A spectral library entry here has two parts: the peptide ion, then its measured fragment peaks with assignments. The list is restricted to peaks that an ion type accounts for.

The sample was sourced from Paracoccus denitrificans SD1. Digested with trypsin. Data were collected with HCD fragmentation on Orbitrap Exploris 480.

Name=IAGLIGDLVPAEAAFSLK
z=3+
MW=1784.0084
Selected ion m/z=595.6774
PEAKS
129.102 [6](y1-H2O) 141.102 [20](PA-CO internal) 143.118 [5](GL-CO internal) 147.113 [11](y1) 169.097 [17](PA internal)
171.113 [5](GL internal) 242.150 [16](b3) 286.140 [13](IGD internal) 298.141 [12](PAE internal) 327.239 [13](a4)
355.235 [15](b4) 369.179 [6](PAEA internal) 399.226 [5](LIGD internal) 440.215 [10](PAEAA internal) 467.254 [71](y9++)
494.297 [14](y4) 565.334 [5](y5) 612.370 [6](a7) 622.353 [5](b7-H2O) 636.375 [16](y6)
640.366 [39](b7) 725.459 [6](a8) 753.451 [16](b8) 765.409 [29](y7) 836.449 [29](y8)
933.501 [100](y9)
Probability correct: 0.99

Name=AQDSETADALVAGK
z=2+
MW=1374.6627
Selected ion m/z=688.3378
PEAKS
129.102 [15](y1-H2O) 147.113 [7](y1) 155.082 [13](TA-H2O internal) 173.092 [12](TA internal) 183.076 [77](b2-NH3)
200.103 [100](b2) 203.066 [7](DS internal) 204.134 [23](y2) 228.134 [12](VAG internal) 244.092 [12](QD internal)
275.171 [55](y3) 298.104 [14](b3-NH3) 315.130 [34](b3) 374.239 [35](y4) 487.323 [13](y5)
558.361 [23](y6) 643.816 [7](y13-H2O++) 673.384 [17](y7) 744.427 [27](y8) 845.472 [45](y9)
974.517 [28](y10) 1061.546 [48](y11) 1176.577 [89](y12)
Probability correct: 0.99

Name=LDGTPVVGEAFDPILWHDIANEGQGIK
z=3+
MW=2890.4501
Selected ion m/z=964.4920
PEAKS
229.118 [28](b2) 286.139 [31](b3) 296.197 [30](PVV internal) 359.191 [16](a4) 369.177 [22](b4-H2O)
387.187 [30](b4) 482.260 [16](PVVGE internal) 502.299 [15](y5) 565.300 [13](b6-H2O) 591.299 [16](y11++)
664.370 [15](b7-H2O) 745.385 [17](y7) 845.948 [100](y15++) 903.464 [15](y16++) 929.501 [24](y9)
976.991 [24](y17++) 1012.515 [33](y18++) 1044.531 [40](y10) 1105.548 [91](y20++) 1155.082 [78](y21++)
1181.590 [64](y11) 1204.624 [14](y22++) 1367.667 [43](y12) 1480.755 [25](y13) 1690.892 [52](y15)
1805.909 [12](y16)
Probability correct: 0.99

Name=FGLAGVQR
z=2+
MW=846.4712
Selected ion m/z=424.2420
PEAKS
72.081 [12](imm. V) 84.045 [2](imm. Q-NH3) 86.097 [100](imm. L/I) 120.081 [88](imm. F) 143.118 [4](GL-CO internal)
157.133 [7](LA-CO internal) 158.092 [2](y1-NH3) 171.112 [3](GL internal) 175.119 [12](y1) 177.102 [9](a2)
185.128 [4](LA internal) 205.097 [30](b2) 242.151 [2](GLA internal) 286.151 [4](y2-NH3) 303.177 [4](y2)
318.180 [11](b3) 402.247 [4](y3) 415.234 [3](precursor-H2O++) 459.267 [39](y4) 530.304 [56](y5)
643.388 [13](y6) 700.410 [31](y7)
Probability correct: 0.99